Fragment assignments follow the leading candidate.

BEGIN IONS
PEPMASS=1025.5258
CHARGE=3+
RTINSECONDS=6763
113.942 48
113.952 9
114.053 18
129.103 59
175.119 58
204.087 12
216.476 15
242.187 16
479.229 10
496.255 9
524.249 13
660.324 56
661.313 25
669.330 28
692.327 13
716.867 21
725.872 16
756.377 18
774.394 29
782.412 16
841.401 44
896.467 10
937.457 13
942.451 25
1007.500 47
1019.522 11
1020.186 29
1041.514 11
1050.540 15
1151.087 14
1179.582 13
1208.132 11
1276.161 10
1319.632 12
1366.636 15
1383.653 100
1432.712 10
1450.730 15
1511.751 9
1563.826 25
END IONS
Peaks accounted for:
129.10 → y1-H2O
242.19 → internal-LK
479.23 → y4
496.26 → a5
524.25 → b5
660.32 → b12-H2O^2+
661.31 → b6
669.33 → b12^2+
692.33 → y13^2+
716.87 → b13-H2O^2+
725.87 → b13^2+
756.38 → y14^2+
774.39 → b7
782.41 → b14^2+
841.40 → y8
937.46 → b8
942.45 → y9
1019.52 → parent-H2O^3+
1041.51 → y10
1050.54 → b9
1151.09 → y21^2+
1179.58 → b10
1276.16 → y23^2+
1319.63 → b12-H2O
1366.64 → y13-NH3
1383.65 → y13
1432.71 → b13-H2O
1450.73 → b13
1511.75 → y14
1563.83 → b14
Candidates:
- ALSDHHIYLEGTLLKPNMVTPGHACTQK, probability 99%
Modifications: none
Elemental formula: C135H216N38O40S2
Mass error: +2.5 ppm
Explained intensity: 72%
Bond coverage: 14 of 27
Species: Homo sapiens

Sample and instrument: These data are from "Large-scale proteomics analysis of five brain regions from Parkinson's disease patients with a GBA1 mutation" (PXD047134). Source species: Homo sapiens. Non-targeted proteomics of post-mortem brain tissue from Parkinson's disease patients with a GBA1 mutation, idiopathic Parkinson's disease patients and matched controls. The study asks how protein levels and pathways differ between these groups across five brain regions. Conditions of this sample: material: brain tissue; clinical group: idiopathic Parkinson's disease. Digested with trypsin. Tandem mass spectra were obtained on Q Exactive HF by means of HCD fragmentation.